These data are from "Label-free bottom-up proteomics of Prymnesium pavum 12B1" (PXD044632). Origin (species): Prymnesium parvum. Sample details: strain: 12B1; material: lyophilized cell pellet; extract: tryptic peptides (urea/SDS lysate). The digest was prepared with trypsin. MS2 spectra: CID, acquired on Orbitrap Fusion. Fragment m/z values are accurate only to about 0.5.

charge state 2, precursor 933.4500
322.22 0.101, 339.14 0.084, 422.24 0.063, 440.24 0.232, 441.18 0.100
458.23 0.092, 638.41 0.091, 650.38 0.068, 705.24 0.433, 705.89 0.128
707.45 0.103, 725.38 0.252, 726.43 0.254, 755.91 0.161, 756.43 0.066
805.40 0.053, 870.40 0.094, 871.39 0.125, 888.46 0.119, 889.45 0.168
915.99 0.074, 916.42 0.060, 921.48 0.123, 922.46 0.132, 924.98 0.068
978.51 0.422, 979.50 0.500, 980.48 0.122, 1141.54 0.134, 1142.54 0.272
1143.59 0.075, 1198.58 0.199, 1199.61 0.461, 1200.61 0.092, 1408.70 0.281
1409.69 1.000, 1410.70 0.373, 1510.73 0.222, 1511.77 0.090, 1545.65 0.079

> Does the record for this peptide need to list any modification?
The answer is no.

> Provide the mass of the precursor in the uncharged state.
Neutral mass: 1864.885 Da; formula: (m/z − 1.00728) × 2.

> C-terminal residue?
R (arginine).

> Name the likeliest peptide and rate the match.
EQVTPLGYGPVSSNDFR (0.99)

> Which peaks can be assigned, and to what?
y2 322.22, b3-18 339.14, b4-18 440.24, b4 458.23, y5 638.41, b6-18 650.38, y13(2+) 705.24, b7-18 707.45, y6 or b7 725.38, y15(2+) 805.40, b8-18 870.40, b8-17 871.39, b8 888.46, y8 921.48, y9 978.51, y10 1141.54, y11 1198.58, y13 1408.70

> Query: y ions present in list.
y2, y5, y8, y9, y10, y11, y13 and y15.

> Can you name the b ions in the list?
b4 and b8.

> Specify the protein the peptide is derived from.
Uncharacterized protein (AB1Y20_017480, A0AB34JMS8), residues 23 to 39.

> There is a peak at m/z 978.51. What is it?
You are looking at y9 at m/z 978.51, which corresponds to the last 9 residues (GPVSSNDFR), charge 1+.